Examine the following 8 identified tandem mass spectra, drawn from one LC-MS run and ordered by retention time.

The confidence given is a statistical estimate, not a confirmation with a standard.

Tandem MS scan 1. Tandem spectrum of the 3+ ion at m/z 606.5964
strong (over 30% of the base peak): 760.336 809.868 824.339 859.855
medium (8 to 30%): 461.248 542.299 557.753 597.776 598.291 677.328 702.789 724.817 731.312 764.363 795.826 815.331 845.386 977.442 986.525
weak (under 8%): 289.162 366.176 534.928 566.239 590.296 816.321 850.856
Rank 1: VAGEGSSVSEESSEAQSR with a sodium ion in place of a proton (+21.982 Da) (unlocalised)
Certainty: 90%
Protein: Protein phosphatase/cyclic nucleotide-binding domain protein (MXAN_4398, Q1D452)
Interpreted peaks:
* 461.248 = y4
* 566.239 = y10^2
* 590.296 = y5
* 677.328 = y6
* 702.789 = y13^2
* 731.312 = y14^2
* 764.363 = y7
* 795.826 = y15^2
* 815.331 = y16-H2O^2
* 824.339 = y16^2
* 850.856 = y17-H2O^2
* 859.855 = y17^2

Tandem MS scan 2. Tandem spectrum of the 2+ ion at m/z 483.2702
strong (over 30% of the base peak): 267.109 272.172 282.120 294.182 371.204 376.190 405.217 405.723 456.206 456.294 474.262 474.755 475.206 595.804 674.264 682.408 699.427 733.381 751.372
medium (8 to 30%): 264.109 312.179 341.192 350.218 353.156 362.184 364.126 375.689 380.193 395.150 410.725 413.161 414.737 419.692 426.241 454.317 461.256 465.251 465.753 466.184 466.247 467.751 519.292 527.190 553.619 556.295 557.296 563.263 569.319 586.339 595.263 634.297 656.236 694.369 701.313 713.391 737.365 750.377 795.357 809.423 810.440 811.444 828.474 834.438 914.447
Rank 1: HELGTRPR
Certainty: 90%
Matched intensity: 30%; Protein: Molybdopterin oxidoreductase, iron-sulfur binding subunit (MXAN_6079, Q1CZF9)
Interpreted peaks:
* 267.109 = b2
* 272.172 = y2
* 350.218 = y6^2
* 362.184 = b3-H2O
* 380.193 = b3
* 414.737 = y7^2
* 474.262 = p-H2O^2
* 474.755 = p-NH3^2
* 569.319 = y5-NH3
* 586.339 = y5
* 682.408 = y6-NH3
* 694.369 = b6
* 699.427 = y6
* 811.444 = y7-NH3
* 828.474 = y7

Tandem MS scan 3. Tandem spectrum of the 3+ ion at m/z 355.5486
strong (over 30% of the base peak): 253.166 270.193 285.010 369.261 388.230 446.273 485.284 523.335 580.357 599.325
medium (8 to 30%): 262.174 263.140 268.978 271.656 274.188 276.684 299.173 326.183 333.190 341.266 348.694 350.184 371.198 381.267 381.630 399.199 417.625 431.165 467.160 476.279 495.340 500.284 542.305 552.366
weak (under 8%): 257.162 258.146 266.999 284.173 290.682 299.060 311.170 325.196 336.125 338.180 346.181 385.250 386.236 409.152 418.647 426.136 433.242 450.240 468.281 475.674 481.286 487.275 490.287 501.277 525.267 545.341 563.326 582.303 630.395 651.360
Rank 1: LRVPGGPNVR
Certainty: 99%
Matched intensity: 58%; Protein: Propionyl-CoA carboxylase, alpha subunit (pccA, Q1DDA2)
Interpreted peaks:
* 253.166 = b2-NH3
* 257.162 = y2-NH3
* 262.174 = b5^2
* 263.140 = y5-NH3^2
* 270.193 = b2
* 271.656 = y5^2
* 274.188 = y2
* 290.682 = b6^2
* 311.170 = internal-PNV
* 341.266 = a3
* 348.694 = y7^2
* 369.261 = b3
* 388.230 = y3
* 476.279 = y9^2
* 485.284 = y4
* 495.340 = a5
* 523.335 = b5
* 542.305 = y5
* 552.366 = a6
* 563.326 = b6-NH3
* 580.357 = b6
* 582.303 = y6-NH3
* 599.325 = y6

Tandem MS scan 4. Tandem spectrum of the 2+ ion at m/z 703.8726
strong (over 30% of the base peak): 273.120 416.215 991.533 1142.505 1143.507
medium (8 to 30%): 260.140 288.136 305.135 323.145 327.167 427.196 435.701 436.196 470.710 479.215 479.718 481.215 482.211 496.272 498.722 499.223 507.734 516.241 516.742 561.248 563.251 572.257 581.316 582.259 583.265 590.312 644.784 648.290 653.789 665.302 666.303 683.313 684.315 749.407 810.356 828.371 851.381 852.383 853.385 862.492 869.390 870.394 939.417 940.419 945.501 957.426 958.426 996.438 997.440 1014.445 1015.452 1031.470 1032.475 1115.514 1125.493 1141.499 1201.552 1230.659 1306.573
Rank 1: VRNPNPALEPAASA
Certainty: 85%
Matched intensity: 16%; Protein: Molybdopterin oxidoreductase, iron-sulfur binding subunit (MXAN_6079, Q1CZF9)
Interpreted peaks:
* 416.215 = y5
* 496.272 = b9^2
* 581.316 = b5
* 749.407 = b7
* 862.492 = b8
* 991.533 = b9
* 1230.659 = b12

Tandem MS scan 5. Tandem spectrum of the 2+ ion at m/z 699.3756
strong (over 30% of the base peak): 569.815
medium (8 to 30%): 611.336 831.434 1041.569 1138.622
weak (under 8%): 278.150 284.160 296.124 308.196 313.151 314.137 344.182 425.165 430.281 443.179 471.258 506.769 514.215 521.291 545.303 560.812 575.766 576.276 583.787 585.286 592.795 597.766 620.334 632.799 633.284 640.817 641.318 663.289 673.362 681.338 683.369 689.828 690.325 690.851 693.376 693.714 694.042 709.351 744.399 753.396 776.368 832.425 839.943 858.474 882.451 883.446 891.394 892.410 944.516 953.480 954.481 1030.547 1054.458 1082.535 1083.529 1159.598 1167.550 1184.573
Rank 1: ASTPPISAQDALAR
Certainty: 99%
Matched intensity: 67%; Protein: Carbonic anhydrase (MXAN_0617, Q1DEN8)
Interpreted peaks:
* 308.196 = internal-PPI
* 430.281 = y4
* 521.291 = y10^2
* 545.303 = y5
* 560.812 = y11-H2O^2
* 569.815 = y11^2
* 611.336 = y12-H2O^2
* 620.334 = y12^2
* 673.362 = y6
* 744.399 = y7
* 831.434 = y8
* 944.516 = y9
* 1041.569 = y10
* 1138.622 = y11

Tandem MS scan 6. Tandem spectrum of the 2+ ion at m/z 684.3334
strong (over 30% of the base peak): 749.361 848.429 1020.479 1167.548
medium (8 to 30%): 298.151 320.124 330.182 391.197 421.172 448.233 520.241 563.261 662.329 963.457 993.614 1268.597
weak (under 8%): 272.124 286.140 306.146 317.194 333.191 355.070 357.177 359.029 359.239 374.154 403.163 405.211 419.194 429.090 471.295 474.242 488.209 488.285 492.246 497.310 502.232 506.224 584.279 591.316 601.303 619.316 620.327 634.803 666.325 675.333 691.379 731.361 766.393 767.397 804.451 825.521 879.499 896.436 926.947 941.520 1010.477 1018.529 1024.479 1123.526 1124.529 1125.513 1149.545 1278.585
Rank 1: VTFGDVSVDMAAR
Certainty: 99%
Matched intensity: 77%; Protein: DNA-binding response regulator (MXAN_1349, Q1DCL7)
Interpreted peaks:
* 272.124 = internal-GDV
* 306.146 = internal-TFG
* 317.194 = y3
* 320.124 = internal-FGD
* 330.182 = b3-H2O
* 405.211 = b4
* 419.194 = internal-FGDV
* 421.172 = internal-TFGD
* 448.233 = y4
* 492.246 = a5
* 502.232 = b5-H2O
* 520.241 = b5
* 563.261 = y5
* 584.279 = y11^2
* 591.316 = a6
* 601.303 = b6-H2O
* 619.316 = b6
* 634.803 = y12^2
* 662.329 = y6
* 675.333 = p-H2O^2
* 749.361 = y7
* 848.429 = y8
* 963.457 = y9
* 1020.479 = y10
* 1149.545 = y11-H2O
* 1167.548 = y11
* 1268.597 = y12

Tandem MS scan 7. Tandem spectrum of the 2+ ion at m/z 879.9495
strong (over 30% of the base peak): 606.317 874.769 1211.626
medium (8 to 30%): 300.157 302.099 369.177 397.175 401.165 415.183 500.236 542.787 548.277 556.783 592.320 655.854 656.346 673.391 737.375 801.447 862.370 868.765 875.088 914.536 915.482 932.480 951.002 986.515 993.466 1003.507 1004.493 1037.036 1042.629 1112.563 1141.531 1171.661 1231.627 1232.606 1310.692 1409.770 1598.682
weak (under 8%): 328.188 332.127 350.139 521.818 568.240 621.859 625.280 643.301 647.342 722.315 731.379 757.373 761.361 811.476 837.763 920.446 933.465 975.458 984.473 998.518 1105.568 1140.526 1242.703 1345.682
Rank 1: VGDEVKEGQGLVVVEAM
Certainty: 90%
Matched intensity: 32%; Protein: Biotin/lipoic acid binding domain protein (MXAN_1110, Q1DDA3)
Interpreted peaks:
* 300.157 = internal-VEA
* 302.099 = internal-GDE
* 328.188 = internal-VVE
* 332.127 = y3-H2O
* 350.139 = y3
* 401.165 = b4
* 500.236 = b5
* 548.277 = y5
* 556.783 = b11^2
* 606.317 = b12^2
* 647.342 = y6
* 655.854 = b13^2
* 757.373 = b7
* 1112.563 = b11
* 1211.626 = b12
* 1310.692 = b13
* 1409.770 = b14

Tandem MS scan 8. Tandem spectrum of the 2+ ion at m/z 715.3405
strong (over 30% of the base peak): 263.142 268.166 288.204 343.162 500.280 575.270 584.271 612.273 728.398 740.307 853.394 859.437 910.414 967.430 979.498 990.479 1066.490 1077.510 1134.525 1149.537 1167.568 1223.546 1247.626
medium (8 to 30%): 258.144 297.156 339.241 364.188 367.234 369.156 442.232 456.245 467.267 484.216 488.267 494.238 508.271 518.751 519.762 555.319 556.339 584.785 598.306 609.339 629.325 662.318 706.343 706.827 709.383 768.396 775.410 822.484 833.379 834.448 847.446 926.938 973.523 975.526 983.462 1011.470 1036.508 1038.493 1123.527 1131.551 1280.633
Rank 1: VGHAEMDLGGVTLM
Certainty: 90%
Matched intensity: 39%; Protein: Glyoxalase family protein (MXAN_5527, Q1D103)
Interpreted peaks:
* 258.144 = internal-GVT
* 263.142 = y2
* 343.162 = internal-DLGG
* 364.188 = y3
* 484.216 = b10^2
* 494.238 = b5
* 575.270 = b12-H2O^2
* 584.271 = b12^2
* 706.343 = p-H2O^2
* 706.827 = p-NH3^2
* 740.307 = b7
* 853.394 = b8
* 910.414 = b9
* 967.430 = b10
* 1066.490 = b11
* 1149.537 = b12-H2O
* 1167.568 = b12
* 1280.633 = b13

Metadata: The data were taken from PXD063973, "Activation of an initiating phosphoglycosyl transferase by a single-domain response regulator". The specimen is from Myxococcus xanthus DK 1622. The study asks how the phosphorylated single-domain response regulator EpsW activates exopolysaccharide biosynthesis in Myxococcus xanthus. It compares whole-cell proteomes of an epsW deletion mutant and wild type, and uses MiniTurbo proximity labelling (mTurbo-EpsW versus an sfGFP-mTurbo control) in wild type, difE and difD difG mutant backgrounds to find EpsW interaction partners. Sample conditions: strain: DK1622 background; material: cells. For digestion, trypsin was used. Fragmentation was carried out by HCD, with Orbitrap Exploris 480 as the instrument.